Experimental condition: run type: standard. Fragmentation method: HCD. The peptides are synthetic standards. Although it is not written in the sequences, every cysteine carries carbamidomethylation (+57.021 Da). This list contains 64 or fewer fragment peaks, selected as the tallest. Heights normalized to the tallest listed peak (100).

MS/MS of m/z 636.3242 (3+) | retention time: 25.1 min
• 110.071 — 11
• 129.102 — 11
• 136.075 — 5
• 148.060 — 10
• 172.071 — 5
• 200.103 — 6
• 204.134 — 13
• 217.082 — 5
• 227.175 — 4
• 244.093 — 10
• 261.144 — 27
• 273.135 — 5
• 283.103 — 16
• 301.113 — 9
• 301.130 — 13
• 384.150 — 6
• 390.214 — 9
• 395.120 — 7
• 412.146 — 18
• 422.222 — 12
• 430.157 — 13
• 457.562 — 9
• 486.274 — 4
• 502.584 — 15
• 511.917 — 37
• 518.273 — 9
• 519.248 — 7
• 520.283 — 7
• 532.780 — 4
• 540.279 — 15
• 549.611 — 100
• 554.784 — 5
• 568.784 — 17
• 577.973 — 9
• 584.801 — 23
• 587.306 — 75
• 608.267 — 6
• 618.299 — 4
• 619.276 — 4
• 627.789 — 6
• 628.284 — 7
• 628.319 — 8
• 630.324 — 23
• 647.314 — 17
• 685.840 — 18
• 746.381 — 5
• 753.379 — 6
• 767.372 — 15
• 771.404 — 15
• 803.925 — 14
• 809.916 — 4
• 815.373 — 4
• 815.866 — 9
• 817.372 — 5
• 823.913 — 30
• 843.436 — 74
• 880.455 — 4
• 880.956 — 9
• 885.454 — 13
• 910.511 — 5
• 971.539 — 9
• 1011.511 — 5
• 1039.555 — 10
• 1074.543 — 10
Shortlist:
1) HYNATQKGHVPHYLLE: secure
PTMs: none
Formula: C87H127N25O24
Error: +1.1 ppm
Share of listed intensity explained: 26%
Precursor neutral mass: 1905.951 Da
Stretches of unproven order: N3-K7, G8-H9, P11-H12
Fragment matches: 148.060 = y(1) +E; 261.144 = y(2) +L; 771.404 = y(6); 532.780 = y(9)++ +GHV; 803.925 = y(14)++; 885.454 = y(15)++ +Y; 301.130 = b(2) +HY; 519.248 = b(9)++; 568.784 = b(10)++ +V; 685.840 = b(12)++ +PH; 767.372 = b(13)++ +Y; 823.913 = b(14)++ +L; 880.455 = b(15)++ +L; 273.135 = a(2); 630.324 = parent-H2O+++; 110.071 = imm. H; 136.075 = imm. Y